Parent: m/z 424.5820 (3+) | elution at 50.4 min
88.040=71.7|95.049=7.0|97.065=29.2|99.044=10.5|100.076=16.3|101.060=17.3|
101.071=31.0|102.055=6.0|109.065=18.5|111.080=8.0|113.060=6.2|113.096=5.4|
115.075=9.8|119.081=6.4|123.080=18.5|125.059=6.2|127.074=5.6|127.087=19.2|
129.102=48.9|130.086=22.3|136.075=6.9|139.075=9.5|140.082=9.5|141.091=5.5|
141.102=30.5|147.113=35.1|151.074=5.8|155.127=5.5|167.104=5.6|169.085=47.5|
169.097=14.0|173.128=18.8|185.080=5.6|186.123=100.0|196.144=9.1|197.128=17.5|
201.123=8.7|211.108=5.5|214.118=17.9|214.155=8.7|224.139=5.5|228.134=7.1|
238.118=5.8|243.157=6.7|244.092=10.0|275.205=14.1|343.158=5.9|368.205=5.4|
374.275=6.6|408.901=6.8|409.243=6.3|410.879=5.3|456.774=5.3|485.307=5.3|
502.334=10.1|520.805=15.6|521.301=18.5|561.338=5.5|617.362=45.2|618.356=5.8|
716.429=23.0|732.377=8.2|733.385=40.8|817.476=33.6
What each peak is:
  147.11 y1 +K
  275.21 y2 +K
  374.28 y3 +V
  502.33 y4 +Q
  617.36 y5 +D
  716.43 y6 +V
  817.48 y7 +T
  409.24 y7++
  214.12 b2 +NV
  129.10 y1-H2O
  130.09 y1-NH3
  485.31 y4-NH3
  243.16 y4-NH3++
  456.77 y8-H2O++
  520.81 y9-H2O++
  521.30 y9-NH3++
  186.12 a2
  343.16 VDQ internal
  88.04 immonium D
  101.07 immonium Q
Shortlist:
1. NVQLTVDQVKK (99%)
Modified residues: none
Elemental formula: C55H98N16O18
Theoretical neutral mass: 1270.7245 Da
Error: -0.3 ppm
Matched intensity: 51%
Cleavages seen: 8 of 10
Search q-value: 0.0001

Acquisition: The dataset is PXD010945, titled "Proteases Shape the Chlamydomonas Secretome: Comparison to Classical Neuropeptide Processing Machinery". Organism of origin: Chlamydomonas reinhardtii. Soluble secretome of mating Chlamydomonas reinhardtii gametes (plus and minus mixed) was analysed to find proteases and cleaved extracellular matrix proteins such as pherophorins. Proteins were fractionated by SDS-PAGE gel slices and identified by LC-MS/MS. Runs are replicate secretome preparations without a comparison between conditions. Conditions of this sample: material: soluble secretome of mating gametes; extract: SDS-PAGE gel slice, tryptic digest. Proteolysis was carried out with trypsin. The mass spectrometer used for acquisition was Orbitrap Fusion.